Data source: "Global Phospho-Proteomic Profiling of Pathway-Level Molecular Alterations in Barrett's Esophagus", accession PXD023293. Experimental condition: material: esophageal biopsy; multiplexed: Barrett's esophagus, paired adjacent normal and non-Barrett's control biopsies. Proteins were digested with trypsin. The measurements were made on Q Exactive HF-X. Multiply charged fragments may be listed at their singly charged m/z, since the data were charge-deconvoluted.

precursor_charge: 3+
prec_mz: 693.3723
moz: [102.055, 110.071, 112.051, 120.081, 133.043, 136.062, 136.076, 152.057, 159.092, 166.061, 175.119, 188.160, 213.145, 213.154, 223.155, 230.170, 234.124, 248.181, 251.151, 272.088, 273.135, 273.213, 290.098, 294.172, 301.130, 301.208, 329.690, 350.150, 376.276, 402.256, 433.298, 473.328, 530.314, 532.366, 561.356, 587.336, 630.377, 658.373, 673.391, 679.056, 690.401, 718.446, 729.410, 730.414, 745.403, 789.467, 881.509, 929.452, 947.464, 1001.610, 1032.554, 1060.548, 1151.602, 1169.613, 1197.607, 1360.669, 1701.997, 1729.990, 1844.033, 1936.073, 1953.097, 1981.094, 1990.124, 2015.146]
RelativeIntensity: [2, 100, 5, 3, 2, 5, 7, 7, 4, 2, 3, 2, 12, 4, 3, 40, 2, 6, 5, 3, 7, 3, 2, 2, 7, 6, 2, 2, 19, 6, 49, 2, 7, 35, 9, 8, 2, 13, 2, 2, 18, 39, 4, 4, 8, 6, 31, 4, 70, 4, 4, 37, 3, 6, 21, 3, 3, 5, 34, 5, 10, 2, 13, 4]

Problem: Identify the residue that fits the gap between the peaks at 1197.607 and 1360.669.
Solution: Gap 163.062: tyrosine (Y), residue mass 163.063.

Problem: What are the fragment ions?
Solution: 376.276 is y1 +K(tmt); 433.298 is y2 +G; 532.366 is y3 +V; 718.446 is y4 +W; 881.509 is y5 +Y; 301.208 is b1 +(tmt)-A; 402.256 is b2 +T; 530.314 is b3 +Q; 587.336 is b4 +G; 658.373 is b5 +A; 745.403 is b6 +S; 947.464 is b8 +SD; 1060.548 is b9 +L; 1197.607 is b10 +H; 1360.669 is b11 +Y; 929.452 is b8-H2O; 273.213 is a1; 630.377 is a5; 1032.554 is a9; 1169.613 is a10; 223.155 is internal-LH-CO; 251.151 is internal-LH; 272.088 is internal-SSD-H2O; 273.135 is internal-HY-CO; 290.098 is internal-SSD; 301.130 is internal-HY; 350.150 is internal-YW; 110.071 is imm(H); 136.076 is imm(Y); 159.092 is imm(W); 230.170 is intact tag

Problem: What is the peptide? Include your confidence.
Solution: (tmt)-ATQGASSDLHYWVGK(tmt) (0.99)